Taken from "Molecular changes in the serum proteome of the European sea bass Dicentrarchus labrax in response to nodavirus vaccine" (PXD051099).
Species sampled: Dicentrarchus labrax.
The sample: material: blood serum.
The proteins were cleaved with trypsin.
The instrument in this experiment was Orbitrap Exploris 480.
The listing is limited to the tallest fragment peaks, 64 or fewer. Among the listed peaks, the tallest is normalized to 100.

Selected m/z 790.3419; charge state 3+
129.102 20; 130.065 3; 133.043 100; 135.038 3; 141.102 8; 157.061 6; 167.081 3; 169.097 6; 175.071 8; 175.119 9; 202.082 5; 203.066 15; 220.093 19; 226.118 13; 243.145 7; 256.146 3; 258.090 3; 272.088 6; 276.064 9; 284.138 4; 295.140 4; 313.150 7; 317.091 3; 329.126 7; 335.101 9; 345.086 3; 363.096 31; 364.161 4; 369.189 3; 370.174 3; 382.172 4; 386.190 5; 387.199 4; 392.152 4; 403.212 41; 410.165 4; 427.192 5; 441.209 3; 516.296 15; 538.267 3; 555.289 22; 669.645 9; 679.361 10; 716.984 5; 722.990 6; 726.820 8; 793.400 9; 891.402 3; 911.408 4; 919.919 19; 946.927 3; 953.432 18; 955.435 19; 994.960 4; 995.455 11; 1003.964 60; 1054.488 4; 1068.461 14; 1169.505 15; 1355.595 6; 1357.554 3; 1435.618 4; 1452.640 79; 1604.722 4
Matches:
1) SDC(cam)PAGSNKPWTDC(cam)NYLPMR, probability 0.99
Theoretical neutral mass: 2368.0035 Da | Mass error: +0.2 ppm | Intensity explained: 85% | Cleavages seen: 15 of 19 | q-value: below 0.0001 | Protein match: Cystatin kininogen-type domain-containing protein (kng1, A0A8P4KQN8) | Position in protein: 166-185 | Protein's organism: Dicentrarchus labrax | Neutral mass: 2368.004 Da
Fragment ions: 133.04 = C(cam) immonium; 1452.64 = y11; 1003.96 = y17++; 403.21 = y3; 363.10 = b3; 555.29 = PAGSNK internal; 955.44 = y16++; 919.92 = y15++; 953.43 = y7; 203.07 = b2; 1169.51 = y9; 516.30 = y4; 1068.46 = y8; 226.12 = PAG internal; 995.46 = y17-NH3++; 679.36 = y5; 276.06 = DC(cam) internal; 175.12 = y1; 335.10 = a3; 793.40 = y6; 669.65 = y17+++; 141.10 = PA-CO internal; 175.07 = a2; 726.82 = y11++; 329.13 = C(cam)PA internal; 313.15 = PAGS internal; 243.15 = NK internal; 1355.60 = y10; 169.10 = PA internal; 722.99 = y18+++; 202.08 = SN internal; 427.19 = PAGSN internal; 386.19 = y3-NH3; 994.96 = y17-H2O++; 911.41 = y15-NH3++; 387.20 = GSNK internal; 1435.62 = y11-NH3; 284.14 = PW internal; 946.93 = y16-NH3++; 345.09 = b3-H2O; 891.40 = y14++; 258.09 = C(cam)P internal; 256.15 = PW-CO internal